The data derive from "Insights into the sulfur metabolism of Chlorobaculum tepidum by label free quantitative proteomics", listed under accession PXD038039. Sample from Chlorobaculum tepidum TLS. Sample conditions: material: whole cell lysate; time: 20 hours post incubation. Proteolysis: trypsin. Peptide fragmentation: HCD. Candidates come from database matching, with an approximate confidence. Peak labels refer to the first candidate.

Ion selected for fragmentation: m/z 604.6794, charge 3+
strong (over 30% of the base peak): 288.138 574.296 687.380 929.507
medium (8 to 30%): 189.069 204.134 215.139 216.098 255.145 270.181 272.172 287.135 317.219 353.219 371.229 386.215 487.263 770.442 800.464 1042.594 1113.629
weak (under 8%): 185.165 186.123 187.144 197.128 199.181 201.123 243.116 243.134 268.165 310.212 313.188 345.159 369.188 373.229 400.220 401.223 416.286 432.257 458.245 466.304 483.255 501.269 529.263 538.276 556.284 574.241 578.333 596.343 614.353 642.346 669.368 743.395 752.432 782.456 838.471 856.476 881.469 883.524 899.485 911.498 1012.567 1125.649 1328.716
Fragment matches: 272.172 [y2 +PR]; 386.215 [y3 +N]; 487.263 [y4 +T]; 574.296 [y5 +S]; 687.380 [y6 +L]; 800.464 [y7 +L]; 929.507 [y8 +E]; 1042.594 [y9 +I]; 1113.629 [y10 +A]; 1328.716 [y12 +SQ]; 270.181 [b3 +GVI]; 371.229 [b4 +T]; 770.442 [b8]; 883.524 [b9 +I]; 1012.567 [b10 +E]; 1125.649 [b11 +L]; 255.145 [y2-NH3]; 369.188 [y3-NH3]; 556.284 [y5-H2O]; 669.368 [y6-H2O]; 782.456 [y7-H2O]; 911.498 [y8-H2O]; 353.219 [b4-H2O]; 466.304 [b5-H2O]; 752.432 [b8-H2O]; 187.144 [int IT-CO]; 197.128 [int IT-H2O]; 201.123 [int LS]; 215.139 [int IT]; 216.098 [int SQ]; 243.134 [int IE]; 287.135 [int SQA]; 313.188 [int QAI]; 400.220 [int LSQA]
Matches:
#1 GVITLSQAIELLSTNPR (99%)
Mods: none
Elemental formula: C79H138N22O26
Matched intensity: 69%
Cleavages seen: 12 of 16
Protein match: Dihydroorotase (pyrC, Q8KDK5)
Taxon: Chlorobaculum tepidum
Measured neutral mass: 1811.016 Da